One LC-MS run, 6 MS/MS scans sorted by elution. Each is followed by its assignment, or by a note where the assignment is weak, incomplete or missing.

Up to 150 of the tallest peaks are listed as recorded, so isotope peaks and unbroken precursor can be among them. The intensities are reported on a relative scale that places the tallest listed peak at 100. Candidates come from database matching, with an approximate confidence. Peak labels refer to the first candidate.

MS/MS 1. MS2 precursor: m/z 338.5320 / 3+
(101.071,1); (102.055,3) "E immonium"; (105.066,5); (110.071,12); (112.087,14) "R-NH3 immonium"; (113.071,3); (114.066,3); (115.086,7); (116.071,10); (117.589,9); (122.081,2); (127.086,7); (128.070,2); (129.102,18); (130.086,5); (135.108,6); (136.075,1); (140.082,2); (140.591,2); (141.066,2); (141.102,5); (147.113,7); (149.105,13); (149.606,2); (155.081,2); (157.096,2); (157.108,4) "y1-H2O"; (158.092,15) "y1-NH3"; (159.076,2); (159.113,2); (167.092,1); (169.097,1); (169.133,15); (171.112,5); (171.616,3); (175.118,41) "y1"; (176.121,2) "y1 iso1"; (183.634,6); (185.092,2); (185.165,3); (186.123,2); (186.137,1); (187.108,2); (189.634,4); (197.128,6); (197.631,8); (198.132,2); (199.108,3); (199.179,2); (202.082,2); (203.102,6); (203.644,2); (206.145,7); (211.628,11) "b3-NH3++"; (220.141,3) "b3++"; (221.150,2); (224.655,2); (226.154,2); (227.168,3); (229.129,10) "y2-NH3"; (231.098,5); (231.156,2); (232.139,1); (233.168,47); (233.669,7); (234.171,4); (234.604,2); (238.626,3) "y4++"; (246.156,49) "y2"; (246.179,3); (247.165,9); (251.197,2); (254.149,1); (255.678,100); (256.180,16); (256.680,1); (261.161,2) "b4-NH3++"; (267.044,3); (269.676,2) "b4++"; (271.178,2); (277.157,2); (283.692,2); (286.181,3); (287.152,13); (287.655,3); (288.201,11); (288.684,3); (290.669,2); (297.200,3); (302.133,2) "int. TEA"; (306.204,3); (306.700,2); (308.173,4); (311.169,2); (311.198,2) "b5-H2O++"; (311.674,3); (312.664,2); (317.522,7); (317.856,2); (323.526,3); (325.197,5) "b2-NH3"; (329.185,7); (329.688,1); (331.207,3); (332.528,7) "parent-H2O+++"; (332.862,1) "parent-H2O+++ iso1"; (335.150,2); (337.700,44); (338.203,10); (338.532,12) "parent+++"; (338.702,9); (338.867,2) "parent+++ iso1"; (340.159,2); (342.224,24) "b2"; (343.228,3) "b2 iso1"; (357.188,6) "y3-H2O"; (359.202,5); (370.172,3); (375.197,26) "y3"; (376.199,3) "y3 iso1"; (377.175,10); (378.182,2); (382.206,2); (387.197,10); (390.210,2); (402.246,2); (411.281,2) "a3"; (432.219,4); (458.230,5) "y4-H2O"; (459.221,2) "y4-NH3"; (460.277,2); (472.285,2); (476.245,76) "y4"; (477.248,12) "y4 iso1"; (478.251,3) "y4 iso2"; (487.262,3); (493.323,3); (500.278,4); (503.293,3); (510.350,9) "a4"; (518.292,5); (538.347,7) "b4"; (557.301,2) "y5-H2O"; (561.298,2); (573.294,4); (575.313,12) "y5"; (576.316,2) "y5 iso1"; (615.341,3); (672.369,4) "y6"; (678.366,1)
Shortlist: {"RK[Carbamidomethyl]PVTEAR": "tentative", "[Carbamidomethyl]-RKPVTEAR": "speculative"}
The peaks do not settle the modification site.
Precursor neutral mass: 1012.574 Da

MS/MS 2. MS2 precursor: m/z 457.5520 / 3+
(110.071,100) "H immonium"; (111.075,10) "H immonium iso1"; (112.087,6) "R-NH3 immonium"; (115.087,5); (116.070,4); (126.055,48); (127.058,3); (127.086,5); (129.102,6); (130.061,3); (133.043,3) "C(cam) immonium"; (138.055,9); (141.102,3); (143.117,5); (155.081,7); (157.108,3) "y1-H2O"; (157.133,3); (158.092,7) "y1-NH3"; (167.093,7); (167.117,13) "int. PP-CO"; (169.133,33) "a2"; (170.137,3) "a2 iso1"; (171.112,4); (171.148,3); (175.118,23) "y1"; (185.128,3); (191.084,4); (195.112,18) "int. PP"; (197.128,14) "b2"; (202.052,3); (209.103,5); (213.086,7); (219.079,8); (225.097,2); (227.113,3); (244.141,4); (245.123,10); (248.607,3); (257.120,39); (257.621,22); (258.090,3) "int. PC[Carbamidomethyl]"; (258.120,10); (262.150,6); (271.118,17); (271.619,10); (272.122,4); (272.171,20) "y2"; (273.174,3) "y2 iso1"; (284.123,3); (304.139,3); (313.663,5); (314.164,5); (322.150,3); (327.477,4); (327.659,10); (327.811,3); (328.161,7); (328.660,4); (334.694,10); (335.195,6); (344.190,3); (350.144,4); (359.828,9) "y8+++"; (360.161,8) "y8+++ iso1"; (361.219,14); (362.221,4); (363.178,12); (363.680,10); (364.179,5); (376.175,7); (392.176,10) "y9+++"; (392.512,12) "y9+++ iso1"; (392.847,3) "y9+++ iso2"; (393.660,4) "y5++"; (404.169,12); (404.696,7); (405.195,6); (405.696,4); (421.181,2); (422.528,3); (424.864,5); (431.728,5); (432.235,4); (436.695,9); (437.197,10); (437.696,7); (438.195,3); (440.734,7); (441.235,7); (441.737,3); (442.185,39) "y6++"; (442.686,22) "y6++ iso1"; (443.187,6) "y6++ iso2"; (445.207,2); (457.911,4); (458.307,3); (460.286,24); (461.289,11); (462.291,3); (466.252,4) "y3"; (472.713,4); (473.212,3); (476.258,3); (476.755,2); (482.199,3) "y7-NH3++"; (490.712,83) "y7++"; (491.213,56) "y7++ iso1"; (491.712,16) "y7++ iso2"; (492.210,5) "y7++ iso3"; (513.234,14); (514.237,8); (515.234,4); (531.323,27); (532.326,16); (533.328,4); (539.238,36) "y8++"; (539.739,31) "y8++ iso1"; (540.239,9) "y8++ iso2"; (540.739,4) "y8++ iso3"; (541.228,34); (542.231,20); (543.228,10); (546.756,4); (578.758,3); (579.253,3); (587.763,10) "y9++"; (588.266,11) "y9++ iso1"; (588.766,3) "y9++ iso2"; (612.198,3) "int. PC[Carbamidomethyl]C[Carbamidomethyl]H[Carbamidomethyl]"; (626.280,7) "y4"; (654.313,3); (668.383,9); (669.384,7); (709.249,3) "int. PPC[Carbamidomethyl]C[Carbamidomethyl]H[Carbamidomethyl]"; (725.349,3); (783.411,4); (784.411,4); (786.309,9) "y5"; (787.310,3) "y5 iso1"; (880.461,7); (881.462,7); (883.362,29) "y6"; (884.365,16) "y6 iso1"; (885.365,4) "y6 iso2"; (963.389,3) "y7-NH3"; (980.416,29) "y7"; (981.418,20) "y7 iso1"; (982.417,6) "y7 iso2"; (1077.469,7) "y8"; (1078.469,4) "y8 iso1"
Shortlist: {"VPPPPPC[Carbamidomethyl]C[Carbamidomethyl]H[Carbamidomethyl]PR": "good"}
Mods: carbamidomethylation on C7, carbamidomethylation on C8 and carbamidomethylation on H9
Chemical formula: C59H91N19O15S2
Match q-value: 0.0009
Precursor neutral mass: 1369.634 Da
Order not shown by the fragments: V1-P2

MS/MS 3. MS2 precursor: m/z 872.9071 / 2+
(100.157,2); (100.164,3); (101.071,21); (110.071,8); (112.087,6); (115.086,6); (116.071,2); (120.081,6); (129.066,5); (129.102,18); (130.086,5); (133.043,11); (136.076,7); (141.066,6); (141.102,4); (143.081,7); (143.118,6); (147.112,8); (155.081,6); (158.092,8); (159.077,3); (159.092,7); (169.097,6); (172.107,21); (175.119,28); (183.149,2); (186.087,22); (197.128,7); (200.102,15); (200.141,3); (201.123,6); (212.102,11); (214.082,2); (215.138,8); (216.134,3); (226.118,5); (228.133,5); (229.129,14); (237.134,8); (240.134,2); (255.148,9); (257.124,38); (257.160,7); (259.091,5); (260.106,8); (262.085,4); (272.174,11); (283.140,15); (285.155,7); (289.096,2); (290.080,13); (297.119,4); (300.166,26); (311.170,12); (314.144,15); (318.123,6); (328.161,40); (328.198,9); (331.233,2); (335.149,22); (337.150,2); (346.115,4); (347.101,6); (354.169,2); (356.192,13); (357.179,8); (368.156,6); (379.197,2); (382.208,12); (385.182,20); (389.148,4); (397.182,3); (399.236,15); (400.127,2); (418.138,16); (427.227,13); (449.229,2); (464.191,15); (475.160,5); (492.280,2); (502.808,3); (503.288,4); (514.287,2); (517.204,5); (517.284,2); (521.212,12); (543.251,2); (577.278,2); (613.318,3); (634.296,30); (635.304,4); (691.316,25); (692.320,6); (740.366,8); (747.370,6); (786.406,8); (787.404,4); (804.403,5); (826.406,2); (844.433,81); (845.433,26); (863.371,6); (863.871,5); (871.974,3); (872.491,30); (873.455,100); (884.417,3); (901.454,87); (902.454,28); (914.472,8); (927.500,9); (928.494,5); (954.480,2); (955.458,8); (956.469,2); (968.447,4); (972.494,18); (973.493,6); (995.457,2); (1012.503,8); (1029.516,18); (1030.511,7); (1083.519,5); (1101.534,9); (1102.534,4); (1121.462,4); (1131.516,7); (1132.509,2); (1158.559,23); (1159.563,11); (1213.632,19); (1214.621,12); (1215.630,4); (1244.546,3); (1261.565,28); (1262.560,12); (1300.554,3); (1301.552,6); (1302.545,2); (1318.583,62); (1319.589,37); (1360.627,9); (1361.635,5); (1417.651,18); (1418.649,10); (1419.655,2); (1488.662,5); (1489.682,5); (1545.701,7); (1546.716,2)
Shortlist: no confident match
Precursor neutral mass: 1743.800 Da

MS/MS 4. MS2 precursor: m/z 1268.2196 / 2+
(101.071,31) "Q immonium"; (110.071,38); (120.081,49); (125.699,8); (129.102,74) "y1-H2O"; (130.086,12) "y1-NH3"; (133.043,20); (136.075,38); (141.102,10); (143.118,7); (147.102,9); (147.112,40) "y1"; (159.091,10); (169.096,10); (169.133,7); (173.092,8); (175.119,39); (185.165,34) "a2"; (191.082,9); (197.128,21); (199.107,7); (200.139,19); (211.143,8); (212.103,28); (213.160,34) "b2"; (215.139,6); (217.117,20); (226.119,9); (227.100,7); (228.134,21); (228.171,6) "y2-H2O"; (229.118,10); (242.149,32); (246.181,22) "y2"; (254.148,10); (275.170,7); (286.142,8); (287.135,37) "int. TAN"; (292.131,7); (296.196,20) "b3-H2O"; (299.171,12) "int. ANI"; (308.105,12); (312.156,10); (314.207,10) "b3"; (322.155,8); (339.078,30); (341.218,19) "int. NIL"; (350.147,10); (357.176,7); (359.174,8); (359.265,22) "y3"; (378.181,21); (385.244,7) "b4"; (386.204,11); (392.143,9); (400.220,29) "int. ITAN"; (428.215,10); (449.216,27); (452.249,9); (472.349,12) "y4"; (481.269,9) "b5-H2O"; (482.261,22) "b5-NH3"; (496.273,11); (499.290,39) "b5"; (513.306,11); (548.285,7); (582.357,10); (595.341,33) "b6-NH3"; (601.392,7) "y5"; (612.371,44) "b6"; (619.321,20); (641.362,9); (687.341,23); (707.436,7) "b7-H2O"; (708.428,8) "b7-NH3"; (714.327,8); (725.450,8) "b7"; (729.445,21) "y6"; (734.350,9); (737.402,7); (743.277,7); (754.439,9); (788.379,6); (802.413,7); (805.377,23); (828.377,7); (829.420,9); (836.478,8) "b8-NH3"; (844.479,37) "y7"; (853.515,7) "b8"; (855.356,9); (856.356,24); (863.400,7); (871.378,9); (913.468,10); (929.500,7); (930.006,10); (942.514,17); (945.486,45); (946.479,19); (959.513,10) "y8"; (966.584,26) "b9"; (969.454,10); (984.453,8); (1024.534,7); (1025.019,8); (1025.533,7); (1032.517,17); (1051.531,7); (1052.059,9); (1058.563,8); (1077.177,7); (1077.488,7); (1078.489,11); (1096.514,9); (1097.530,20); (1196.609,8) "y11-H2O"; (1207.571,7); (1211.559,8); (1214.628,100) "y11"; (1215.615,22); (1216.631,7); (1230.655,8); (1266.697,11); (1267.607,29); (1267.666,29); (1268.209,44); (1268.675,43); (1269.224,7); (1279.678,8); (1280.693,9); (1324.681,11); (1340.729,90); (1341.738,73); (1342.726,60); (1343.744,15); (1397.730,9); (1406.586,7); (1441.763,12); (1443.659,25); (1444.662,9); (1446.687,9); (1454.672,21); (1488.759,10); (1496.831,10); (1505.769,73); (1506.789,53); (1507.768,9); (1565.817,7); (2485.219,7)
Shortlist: {"VITANILQLQVKPSAN[Deamidated]DQELLVK": "firm"}
Mods: deamidation on N16
Chemical formula: C113H195N29O36
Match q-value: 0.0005
Precursor neutral mass: 2534.425 Da
Order not shown by the fragments: V1-I2, Q10-K12, P13-A15

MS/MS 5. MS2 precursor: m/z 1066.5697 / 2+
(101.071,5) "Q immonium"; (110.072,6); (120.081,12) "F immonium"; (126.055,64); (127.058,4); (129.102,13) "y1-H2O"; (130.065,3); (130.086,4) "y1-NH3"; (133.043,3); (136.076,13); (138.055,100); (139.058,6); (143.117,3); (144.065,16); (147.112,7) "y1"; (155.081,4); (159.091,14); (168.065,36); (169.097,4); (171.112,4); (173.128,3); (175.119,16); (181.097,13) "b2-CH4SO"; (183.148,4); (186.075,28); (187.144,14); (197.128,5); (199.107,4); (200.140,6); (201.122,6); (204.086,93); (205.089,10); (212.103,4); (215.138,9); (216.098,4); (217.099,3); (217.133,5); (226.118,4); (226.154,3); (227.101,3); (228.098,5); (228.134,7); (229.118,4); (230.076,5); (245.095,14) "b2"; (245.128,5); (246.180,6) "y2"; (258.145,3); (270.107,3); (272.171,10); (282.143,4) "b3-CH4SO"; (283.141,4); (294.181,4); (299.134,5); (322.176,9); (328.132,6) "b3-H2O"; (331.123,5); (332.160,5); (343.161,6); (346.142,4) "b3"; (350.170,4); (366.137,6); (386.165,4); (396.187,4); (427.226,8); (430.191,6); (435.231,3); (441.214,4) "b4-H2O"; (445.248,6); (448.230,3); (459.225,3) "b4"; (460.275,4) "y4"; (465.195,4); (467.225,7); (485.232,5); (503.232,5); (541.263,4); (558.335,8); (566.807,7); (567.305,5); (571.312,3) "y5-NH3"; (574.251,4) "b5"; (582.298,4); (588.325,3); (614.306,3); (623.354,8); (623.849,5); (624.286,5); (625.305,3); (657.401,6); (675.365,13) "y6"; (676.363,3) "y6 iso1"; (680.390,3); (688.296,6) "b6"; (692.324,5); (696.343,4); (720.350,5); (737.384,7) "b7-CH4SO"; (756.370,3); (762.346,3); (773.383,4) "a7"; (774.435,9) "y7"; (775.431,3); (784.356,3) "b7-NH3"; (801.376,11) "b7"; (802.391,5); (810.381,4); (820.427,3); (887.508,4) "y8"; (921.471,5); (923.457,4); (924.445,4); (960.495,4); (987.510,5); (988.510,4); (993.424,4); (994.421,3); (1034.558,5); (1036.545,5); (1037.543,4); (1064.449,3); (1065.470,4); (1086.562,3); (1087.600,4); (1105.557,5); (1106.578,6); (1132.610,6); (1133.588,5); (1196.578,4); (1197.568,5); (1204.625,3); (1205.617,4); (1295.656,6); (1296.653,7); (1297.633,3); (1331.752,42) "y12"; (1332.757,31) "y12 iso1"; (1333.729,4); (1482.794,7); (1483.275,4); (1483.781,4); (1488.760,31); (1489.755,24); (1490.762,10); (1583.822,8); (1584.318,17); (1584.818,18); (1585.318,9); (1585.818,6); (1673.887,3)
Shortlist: {"M[Oxidation]PTLDNIPFSLIVSQDVVK": "good"}
Mods: oxidation on M1
Chemical formula: C96H158N22O30S
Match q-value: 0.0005
Precursor neutral mass: 2131.125 Da
Order not shown by the fragments: M1-P2, P8-L11, S14-Q15, D16-V17

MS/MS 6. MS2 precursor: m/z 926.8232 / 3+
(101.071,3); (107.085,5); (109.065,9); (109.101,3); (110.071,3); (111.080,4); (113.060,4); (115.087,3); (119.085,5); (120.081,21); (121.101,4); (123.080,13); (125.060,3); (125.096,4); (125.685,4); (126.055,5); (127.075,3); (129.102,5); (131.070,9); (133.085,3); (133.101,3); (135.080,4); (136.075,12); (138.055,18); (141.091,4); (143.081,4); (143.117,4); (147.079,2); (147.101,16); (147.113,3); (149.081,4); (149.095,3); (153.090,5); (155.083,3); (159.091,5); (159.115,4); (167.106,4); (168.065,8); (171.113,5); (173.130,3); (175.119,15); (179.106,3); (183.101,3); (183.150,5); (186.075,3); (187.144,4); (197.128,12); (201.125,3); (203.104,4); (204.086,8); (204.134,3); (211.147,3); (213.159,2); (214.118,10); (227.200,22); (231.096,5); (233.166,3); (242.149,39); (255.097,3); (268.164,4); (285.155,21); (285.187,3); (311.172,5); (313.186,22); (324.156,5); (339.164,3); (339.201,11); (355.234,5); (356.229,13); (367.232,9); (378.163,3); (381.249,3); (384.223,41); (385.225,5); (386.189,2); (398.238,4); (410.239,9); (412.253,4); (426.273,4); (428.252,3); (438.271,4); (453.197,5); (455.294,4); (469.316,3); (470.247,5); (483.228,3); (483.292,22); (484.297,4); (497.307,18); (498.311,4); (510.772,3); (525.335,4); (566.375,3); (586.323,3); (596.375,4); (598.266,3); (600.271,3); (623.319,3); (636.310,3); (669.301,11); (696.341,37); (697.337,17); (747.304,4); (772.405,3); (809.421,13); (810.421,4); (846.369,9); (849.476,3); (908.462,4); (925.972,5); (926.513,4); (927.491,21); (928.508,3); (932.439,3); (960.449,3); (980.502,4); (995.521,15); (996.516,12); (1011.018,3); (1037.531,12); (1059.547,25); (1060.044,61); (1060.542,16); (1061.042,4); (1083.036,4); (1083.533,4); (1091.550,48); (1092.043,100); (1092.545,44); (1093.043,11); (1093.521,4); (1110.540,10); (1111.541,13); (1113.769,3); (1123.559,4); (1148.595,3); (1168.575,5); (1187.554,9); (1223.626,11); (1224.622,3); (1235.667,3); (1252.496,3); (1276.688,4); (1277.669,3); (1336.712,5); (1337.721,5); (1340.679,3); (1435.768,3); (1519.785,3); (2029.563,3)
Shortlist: unassigned
Precursor neutral mass: 2777.448 Da

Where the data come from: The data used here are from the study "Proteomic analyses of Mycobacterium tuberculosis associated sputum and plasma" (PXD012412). The study covers Mycobacterium tuberculosis and Homo sapiens. Proteomic survey of sputum and blood plasma from people with active tuberculosis, latent tuberculosis and healthy individuals, aiming to find biomarkers that distinguish infection outcomes. Proteins digested by filter-aided sample preparation (FASP) with trypsin; shotgun LC-MS/MS on an Ultimate 3000 nano-LC coupled to a Q Exactive mass spectrometer, data-dependent acquisition. Conditions of this sample: extract: FASP tryptic digest. The digesting enzyme was trypsin. How were the spectra acquired? On Q Exactive, using HCD.